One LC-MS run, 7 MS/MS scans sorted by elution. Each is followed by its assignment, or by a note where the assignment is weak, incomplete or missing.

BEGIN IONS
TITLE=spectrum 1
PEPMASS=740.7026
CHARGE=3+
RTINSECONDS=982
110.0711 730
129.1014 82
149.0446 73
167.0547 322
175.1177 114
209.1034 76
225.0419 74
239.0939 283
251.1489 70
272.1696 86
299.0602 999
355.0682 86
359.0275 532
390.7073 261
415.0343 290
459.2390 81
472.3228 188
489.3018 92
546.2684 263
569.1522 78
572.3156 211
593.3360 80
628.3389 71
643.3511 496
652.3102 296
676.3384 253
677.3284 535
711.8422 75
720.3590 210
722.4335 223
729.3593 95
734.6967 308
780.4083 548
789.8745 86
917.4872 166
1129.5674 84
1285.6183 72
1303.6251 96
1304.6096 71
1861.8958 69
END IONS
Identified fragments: y1 = 175.1177, y2 = 272.1696, y5 = 572.3156, y6 = 643.3511, y7 = 780.4083, y7++ = 390.7073, y8++ = 459.2390, y10++ = 546.2684, b8 = 917.4872, b10 = 1129.5674, b12 = 1303.6251, b12++ = 652.3102, b12-H2O = 1285.6183, b13-H2O++ = 711.8422, precursor-H2O+++ = 734.6967, internal-HA = 209.1034, imm H = 110.0711
Assignment: QHRPLPSTPDSSHHAQATPR 90%
Modified residues: none
Elemental formula: C93H146N34O30
Calculated monoisotopic mass: 2219.0944 Da
Organism: Homo sapiens
Measured neutral mass: 2219.086 Da

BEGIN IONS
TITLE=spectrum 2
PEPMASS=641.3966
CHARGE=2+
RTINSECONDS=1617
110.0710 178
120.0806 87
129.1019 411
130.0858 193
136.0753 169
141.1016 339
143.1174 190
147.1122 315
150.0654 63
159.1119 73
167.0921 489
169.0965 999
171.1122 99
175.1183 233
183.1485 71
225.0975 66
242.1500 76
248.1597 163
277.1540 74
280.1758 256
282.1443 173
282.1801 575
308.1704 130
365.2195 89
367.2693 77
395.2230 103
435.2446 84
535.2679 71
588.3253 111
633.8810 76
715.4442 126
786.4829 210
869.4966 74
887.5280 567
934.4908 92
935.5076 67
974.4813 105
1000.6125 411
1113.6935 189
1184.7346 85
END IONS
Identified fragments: y1 = 147.1122, y2 = 248.1597, y6 = 715.4442, y7 = 786.4829, y8 = 887.5280, y9 = 1000.6125, y10 = 1113.6935, y11 = 1184.7346, b2 = 169.0965, b3 = 282.1801, y1-H2O = 129.1019, y1-NH3 = 130.0858, a2 = 141.1016
Assignment: PAILTATRPITK 99%
Modified residues: none
Elemental formula: C58H104N16O16
Calculated monoisotopic mass: 1280.7816 Da
Organism: Homo sapiens
Measured neutral mass: 1280.779 Da

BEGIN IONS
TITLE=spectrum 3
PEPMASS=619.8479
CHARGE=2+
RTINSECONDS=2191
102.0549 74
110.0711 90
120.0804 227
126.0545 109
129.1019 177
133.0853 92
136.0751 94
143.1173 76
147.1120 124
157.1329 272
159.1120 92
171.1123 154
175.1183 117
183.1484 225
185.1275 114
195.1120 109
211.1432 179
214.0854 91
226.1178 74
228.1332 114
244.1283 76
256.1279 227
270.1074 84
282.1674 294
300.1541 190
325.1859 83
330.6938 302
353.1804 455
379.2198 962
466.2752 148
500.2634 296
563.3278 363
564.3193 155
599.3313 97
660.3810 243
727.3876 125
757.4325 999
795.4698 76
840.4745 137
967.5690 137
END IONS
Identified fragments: y1 = 175.1183, y4 = 466.2752, y5 = 563.3278, y5++ = 282.1674, y6 = 660.3810, y6++ = 330.6938, y7 = 757.4325, y7++ = 379.2198, y9 = 967.5690, a2 = 244.1283, internal-LP-CO = 183.1484, internal-PP = 195.1120, internal-LP = 211.1432
Assignment: (+43.01)-N(+0.98)LPLPPPPPPR 99%
Modified residues: carbamylation on the N-terminus and deamidation on N1
Elemental formula: C58H91N15O15
Calculated monoisotopic mass: 1237.6819 Da
Organism: Homo sapiens
Measured neutral mass: 1237.681 Da

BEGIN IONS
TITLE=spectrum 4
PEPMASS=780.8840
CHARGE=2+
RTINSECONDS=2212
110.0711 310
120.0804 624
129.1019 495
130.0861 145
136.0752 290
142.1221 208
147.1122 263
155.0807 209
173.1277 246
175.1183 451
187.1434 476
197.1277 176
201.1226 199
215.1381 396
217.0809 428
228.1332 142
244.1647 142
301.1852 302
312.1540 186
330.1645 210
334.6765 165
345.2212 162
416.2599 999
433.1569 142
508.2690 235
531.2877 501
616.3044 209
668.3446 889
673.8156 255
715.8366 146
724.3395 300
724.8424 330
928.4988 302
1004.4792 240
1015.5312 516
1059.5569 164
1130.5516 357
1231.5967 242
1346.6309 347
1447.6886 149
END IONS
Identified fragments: y1 = 175.1183, y3 = 345.2212, y4 = 416.2599, y5 = 531.2877, y6 = 668.3446, y8 = 928.4988, y9 = 1015.5312, y9++ = 508.2690, y10 = 1130.5516, y11 = 1231.5967, y11++ = 616.3044, y12 = 1346.6309, y12++ = 673.8156, y13 = 1447.6886, y13++ = 724.3395, b2 = 215.1381, b3 = 330.1645, y13-NH3++ = 715.8366, b2-H2O = 197.1277, b3-H2O = 312.1540, a2 = 187.1434, internal-TD = 217.0809, internal-TDTD = 433.1569, imm H = 110.0711, imm F = 120.0804, y13++ isotope = 724.8424
Assignment: ITDTDSFLHDAGLR 99%
Modified residues: none
Elemental formula: C67H105N19O24
Calculated monoisotopic mass: 1559.7580 Da
Organism: Homo sapiens
Measured neutral mass: 1559.753 Da

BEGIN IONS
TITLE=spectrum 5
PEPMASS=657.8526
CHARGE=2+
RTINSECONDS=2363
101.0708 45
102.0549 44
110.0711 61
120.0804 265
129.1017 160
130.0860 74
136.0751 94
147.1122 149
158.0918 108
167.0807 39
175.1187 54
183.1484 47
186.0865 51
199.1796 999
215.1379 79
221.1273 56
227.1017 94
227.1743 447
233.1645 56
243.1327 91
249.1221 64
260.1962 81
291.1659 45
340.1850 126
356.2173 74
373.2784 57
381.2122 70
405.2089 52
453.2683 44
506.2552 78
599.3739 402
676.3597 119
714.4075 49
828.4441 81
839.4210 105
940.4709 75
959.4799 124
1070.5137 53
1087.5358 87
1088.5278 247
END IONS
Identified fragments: y1 = 147.1122, y2 = 260.1962, y3 = 373.2784, y5 = 599.3739, y6 = 714.4075, y7 = 828.4441, y8 = 959.4799, y9 = 1088.5278, b2 = 227.1743, b3 = 356.2173, y1-H2O = 129.1017, y1-NH3 = 130.0860, y9-H2O = 1070.5137, a2 = 199.1796, internal-LE-CO = 215.1379, internal-PE = 227.1017, internal-LE = 243.1327, internal-PEL = 340.1850, internal-PELL = 453.2683, imm E = 102.0549
Assignment: LLEMNDPELLK 99%
Modified residues: none
Elemental formula: C58H99N13O19S
Calculated monoisotopic mass: 1313.6901 Da
Organism: Homo sapiens
Measured neutral mass: 1313.691 Da

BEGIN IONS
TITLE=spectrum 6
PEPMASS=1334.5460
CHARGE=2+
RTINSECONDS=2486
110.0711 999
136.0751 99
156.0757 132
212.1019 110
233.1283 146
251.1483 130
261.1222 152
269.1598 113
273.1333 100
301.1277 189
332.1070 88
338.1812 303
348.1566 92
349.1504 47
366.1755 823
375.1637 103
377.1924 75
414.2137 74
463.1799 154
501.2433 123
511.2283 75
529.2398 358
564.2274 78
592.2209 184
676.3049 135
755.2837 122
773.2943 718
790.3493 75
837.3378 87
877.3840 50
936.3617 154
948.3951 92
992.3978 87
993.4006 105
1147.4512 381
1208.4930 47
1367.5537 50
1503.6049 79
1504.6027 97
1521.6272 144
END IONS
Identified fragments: y6 = 773.2943, y7 = 936.3617, y9 = 1147.4512, b3 = 366.1755, b4 = 529.2398, b5 = 676.3049, b6 = 790.3493, b7 = 877.3840, b8 = 992.3978, b13 = 1521.6272, b16++ = 948.3951, y6-H2O = 755.2837, b3-NH3 = 349.1504, b4-H2O = 511.2283, b10-H2O = 1208.4930, b12-NH3 = 1367.5537, b13-H2O = 1503.6049, b13-NH3 = 1504.6027, a3 = 338.1812, a4 = 501.2433, internal-PN = 212.1019, internal-YP-CO = 233.1283, internal-LH = 251.1483, internal-YP = 261.1222, internal-HY-CO = 273.1333, internal-HY = 301.1277, internal-SDE = 332.1070, internal-PNY = 375.1637, internal-LHY = 414.2137, internal-PYSD = 463.1799, internal-PYSDE = 592.2209, imm H = 110.0711, imm Y = 136.0751, b8 isotope = 993.4006
Assignment: N(+0.98)LHYFNSDSFASHPNYPYSDEY 90%
Modified residues: deamidation on N1
Elemental formula: C122H154N28O41
Calculated monoisotopic mass: 2667.0826 Da
Organism: Homo sapiens
Measured neutral mass: 2667.077 Da

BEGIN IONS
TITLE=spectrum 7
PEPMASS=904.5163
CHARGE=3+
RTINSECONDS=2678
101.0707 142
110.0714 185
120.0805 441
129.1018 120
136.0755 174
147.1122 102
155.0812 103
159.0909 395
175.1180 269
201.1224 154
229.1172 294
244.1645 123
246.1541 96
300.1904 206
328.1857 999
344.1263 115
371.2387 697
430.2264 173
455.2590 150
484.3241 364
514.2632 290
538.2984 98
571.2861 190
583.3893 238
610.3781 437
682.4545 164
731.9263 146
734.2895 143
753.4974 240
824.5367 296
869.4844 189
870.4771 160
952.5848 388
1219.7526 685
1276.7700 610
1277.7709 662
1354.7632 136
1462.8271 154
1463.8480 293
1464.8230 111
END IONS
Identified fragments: y1 = 175.1180, y3 = 371.2387, y4 = 484.3241, y5 = 583.3893, y6 = 682.4545, y7 = 753.4974, y8 = 824.5367, y9 = 952.5848, y12 = 1219.7526, y12++ = 610.3781, y13 = 1276.7700, y14 = 1462.8271, y14++ = 731.9263, internal-GP = 155.0812, internal-SL = 201.1224, internal-EV = 229.1172, internal-LVS = 300.1904, internal-PGLQAA = 538.2984, imm Q = 101.0707, imm W = 159.0909, y13 isotope = 1277.7709
Assignment: PEVLVSAPRSLVWGPGLQAAVVLPVR as its M+1 isotope 75%; else PEVLVSAPR(+0.98)SLVWGPGLQAAVVLPVR 15%
Organism: Homo sapiens
Measured neutral mass: 2710.527 Da (M+1 peak)

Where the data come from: The sample was obtained from Homo sapiens. The sample: run type: fraction series; strain: HCCLM3; material: cells; health: hepatocellular carcinoma; method: Q Exactive, data-dependent LC-MS/MS. Ions fragmented via HCD.